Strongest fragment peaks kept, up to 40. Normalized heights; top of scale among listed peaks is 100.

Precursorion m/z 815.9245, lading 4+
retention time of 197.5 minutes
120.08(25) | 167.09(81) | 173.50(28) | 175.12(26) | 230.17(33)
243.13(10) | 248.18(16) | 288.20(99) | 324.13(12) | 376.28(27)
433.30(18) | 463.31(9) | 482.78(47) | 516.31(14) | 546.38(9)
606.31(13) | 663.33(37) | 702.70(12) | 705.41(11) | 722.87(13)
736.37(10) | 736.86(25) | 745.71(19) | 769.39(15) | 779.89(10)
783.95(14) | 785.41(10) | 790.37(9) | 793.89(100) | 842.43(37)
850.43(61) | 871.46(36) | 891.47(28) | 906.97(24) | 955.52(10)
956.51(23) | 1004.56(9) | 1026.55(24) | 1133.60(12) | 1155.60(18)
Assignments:
y1 +R: 175.12
y2 +L: 288.20
y4 +LD: 516.31
y7 +PGD: 785.41
y8 +G: 842.43
y9 +I: 955.52
y10 +A: 1026.55
y11 +E: 1155.60
b4^2: 482.78
b6^2 +SC(cam): 606.31
b7^2 +N: 663.33
b8^2 +F: 736.86
b9^2 +N: 793.89
b10^2 +L: 850.43
b11^2 +I: 906.97
b12^2 +V: 956.51
b13^3 +H(cam): 702.70
b14^3 +E: 745.71
b15^3 +A: 769.39
int(H(cam)E): 324.13
imm. F: 120.08
tag ion: 230.17
Call: (tmt)-DK(tmt)FDSC(cam)NFNLIVH(cam)EAIGPGDLDLR
Conf.: 90%
Modifications: a TMT 6/10/11-plex tag on the N-terminus, a TMT 6/10/11-plex tag on K2, carbamidomethylation on C6 and carbamidomethylation on H13
Calculated mass: 3259.6701 Da
Explained intensity: 66%
Bonds covered: 16 of 23

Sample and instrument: The origin of the sample is Sus scrofa domesticus. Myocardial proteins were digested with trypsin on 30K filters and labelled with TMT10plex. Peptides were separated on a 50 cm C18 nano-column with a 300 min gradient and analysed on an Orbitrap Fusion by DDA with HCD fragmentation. Recorded for this sample: strain: Large White; material: myocardial tissue. The proteins had been digested by trypsin. How were the spectra acquired? On Orbitrap Fusion, using HCD.